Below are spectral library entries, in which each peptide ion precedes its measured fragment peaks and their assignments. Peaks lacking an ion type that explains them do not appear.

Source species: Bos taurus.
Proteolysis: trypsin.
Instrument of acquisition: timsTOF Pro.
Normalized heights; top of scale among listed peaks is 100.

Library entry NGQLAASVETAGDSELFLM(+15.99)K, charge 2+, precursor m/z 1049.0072
283.102 = 5 "b3-NH3"
407.227 = 20 "y3"
413.210 = 21 "b4"
467.216 = 16 "b5-NH3"
537.274 = 9 "b6-H2O"
538.254 = 5 "b6-NH3"
555.283 = 10 "b6"
624.304 = 4 "b7-H2O"
642.313 = 4 "b7"
667.380 = 4 "y5"
723.377 = 4 "b8-H2O"
741.396 = 6 "b8"
796.425 = 5 "y6"
963.483 = 4 "y18++"
1024.495 = 17 "b11-H2O"
1039.993 = 12 "parent-H2O++"
1055.497 = 15 "y9"
1126.545 = 4 "y10"
1543.728 = 5 "b16"
2097.005 = 100 "parent"
Conf.: near certain